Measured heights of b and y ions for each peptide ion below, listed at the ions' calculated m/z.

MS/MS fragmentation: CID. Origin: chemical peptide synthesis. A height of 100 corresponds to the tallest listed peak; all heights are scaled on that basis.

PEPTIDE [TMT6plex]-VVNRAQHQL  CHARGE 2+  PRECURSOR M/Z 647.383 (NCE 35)
[260.1605] 2 = y2+
[329.2386] 16 = b1+
[349.7292] 1 = b4++
[376.7117] 4 = y6++
[397.2194] 6 = y3+
[428.3070] 9 = b2+
[449.2770] 6 = b6++
[483.2674] 2 = y8++
[517.8065] 50 = b7++
[525.2780] 3 = y4+
[542.3500] 4 = b3+
[581.8358] 100 = b8++
[596.3151] 5 = y5+
[698.4510] 7 = b4+
[752.4162] 4 = y6+
[769.4882] 4 = b5+
[866.4591] 8 = y7+
[897.5468] 13 = b6+
[965.5275] 25 = y8+
[1034.6057] 11 = b7+

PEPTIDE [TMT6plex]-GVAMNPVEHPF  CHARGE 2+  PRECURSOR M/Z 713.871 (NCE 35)
[263.1390] 16 = y2+
[287.1917] 1 = b1+
[386.2601] 4 = b2+
[400.1979] 14 = y3+
[457.2972] 6 = b3+
[521.2448] 2 = y9++
[529.2405] 5 = y4+
[582.8053] 100 = b9++
[588.3377] 8 = b4+
[628.3090] 1 = y5+
[631.3317] 19 = b10++
[702.3806] 35 = b5+
[725.3617] 4 = y6+
[799.4333] 4 = b6+
[839.4046] 2 = y7+
[898.5018] 27 = b7+
[1027.5444] 81 = b8+
[1041.4822] 2 = y9+
[1164.6033] 22 = b9+

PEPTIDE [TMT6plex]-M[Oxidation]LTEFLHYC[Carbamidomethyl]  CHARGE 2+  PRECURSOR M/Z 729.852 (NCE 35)
[342.1118] 16 = y2+
[377.2056] 3 = b1+
[434.6866] 8 = y6++
[479.1707] 18 = y3+
[485.2104] 2 = y7++
[490.2897] 2 = b2+
[541.7524] 5 = y8++
[559.2993] 100 = b7++
[591.3373] 4 = b3+
[592.2548] 5 = y4+
[640.8310] 77 = b8++
[720.3799] 52 = b4+
[739.3232] 2 = y5+
[867.4484] 17 = b5+
[868.3658] 6 = y6+
[969.4135] 2 = y7+
[980.5324] 55 = b6+
[1082.4976] 2 = y8+
[1117.5913] 12 = b7+

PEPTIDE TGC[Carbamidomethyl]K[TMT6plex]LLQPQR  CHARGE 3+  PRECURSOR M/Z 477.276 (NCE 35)
[175.1190] 11 = y1+
[200.6188] 3 = y3++
[264.6481] 1 = y4++
[303.1775] 2 = y2+
[319.1071] 6 = b3+
[321.1901] 3 = y5++
[338.6861] 19 = b4++
[377.7321] 7 = y6++
[395.2281] 35 = b5++
[400.2303] 62 = y3+
[451.7702] 80 = b6++
[515.7995] 30 = b7++
[528.2889] 100 = y4+
[556.3611] 23 = y7++
[564.3259] 6 = b8++
[628.3552] 8 = b9++
[636.3764] 21 = y8++
[641.3729] 46 = y5+
[664.8871] 4 = y9++
[676.3650] 7 = b4+
[754.4570] 11 = y6+
[789.4490] 4 = b5+
[902.5331] 2 = b6+

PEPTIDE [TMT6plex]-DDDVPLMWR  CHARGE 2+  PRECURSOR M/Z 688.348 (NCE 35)
[345.1971] 7 = b1+
[361.1983] 2 = y2+
[460.2241] 24 = b2+
[492.2387] 2 = y3+
[516.2526] 2 = y8++
[575.2510] 100 = b3+
[674.3195] 20 = b4+
[702.3755] 15 = y5+
[771.3722] 1 = b5+
[801.4440] 93 = y6+
[884.4563] 14 = b6+
[916.4709] 21 = y7+
[1015.4968] 17 = b7+
[1031.4979] 8 = y8+
[1201.5760] 7 = b8+

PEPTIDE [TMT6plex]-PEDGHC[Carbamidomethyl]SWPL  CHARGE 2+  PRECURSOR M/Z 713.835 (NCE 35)
[229.1547] 36 = y2+
[383.1901] 8 = b5++
[400.1814] 1 = y6++
[415.2340] 13 = y3+
[456.2656] 5 = b2+
[463.2054] 41 = b6++
[486.2056] 2 = y8++
[502.2660] 1 = y4+
[506.7214] 81 = b7++
[550.7269] 3 = y9++
[571.2925] 36 = b3+
[599.7610] 98 = b8++
[628.3140] 16 = b4+
[648.2875] 14 = b9++
[662.2966] 8 = y5+
[765.3729] 29 = b5+
[799.3556] 2 = y6+
[856.3770] 12 = y7+
[925.4035] 18 = b6+
[971.4040] 4 = y8+
[1012.4355] 23 = b7+
[1198.5149] 100 = b8+